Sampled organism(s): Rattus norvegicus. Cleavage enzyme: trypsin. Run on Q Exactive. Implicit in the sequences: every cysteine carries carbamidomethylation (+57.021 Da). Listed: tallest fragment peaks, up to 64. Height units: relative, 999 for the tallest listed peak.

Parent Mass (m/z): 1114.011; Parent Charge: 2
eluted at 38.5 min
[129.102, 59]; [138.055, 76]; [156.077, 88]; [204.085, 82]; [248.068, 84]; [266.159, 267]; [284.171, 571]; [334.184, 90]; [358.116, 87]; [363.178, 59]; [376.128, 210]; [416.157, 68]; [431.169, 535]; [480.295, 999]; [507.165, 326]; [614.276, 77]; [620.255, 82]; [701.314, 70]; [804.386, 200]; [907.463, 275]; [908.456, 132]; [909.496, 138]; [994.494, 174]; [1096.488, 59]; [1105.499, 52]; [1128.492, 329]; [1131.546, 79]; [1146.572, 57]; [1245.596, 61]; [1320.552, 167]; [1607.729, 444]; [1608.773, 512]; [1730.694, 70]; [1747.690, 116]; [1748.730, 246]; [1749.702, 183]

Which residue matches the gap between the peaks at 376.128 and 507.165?
A residue mass of 131.040, that of methionine (M), matches the observed gap of 131.037.

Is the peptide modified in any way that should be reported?
None to report.

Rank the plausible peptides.
SCAGMIPQHNHSPQSDPVHK (prob. 0.99)

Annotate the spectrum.
y1-H2O 129.102, b2 248.068, y2-H2O 266.159, y2 284.171, int. PVH 334.184, b4-H2O 358.116, int. PQH 363.178, b4 376.128, y4 480.295, b5 507.165, int. PQHNH 614.276, b6 620.255, int. PQHNHS 701.314, y14 2+ 804.386, y8 907.463, y9 994.494, prec-NH3 2+ 1105.499, y10 1131.546, y11 1245.596, b12 1320.552, b16-NH3 1730.694

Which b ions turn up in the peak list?
b2, b4, b5, b6 and b12.

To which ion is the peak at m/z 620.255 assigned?
It is b6 at m/z 620.255: the first 6 residues (SCAGMI), charge 1+.

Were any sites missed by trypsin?
Missed sites: 0.

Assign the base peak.
What appears at m/z 480.295 is y4, namely the last 4 residues (PVHK), charge 1+.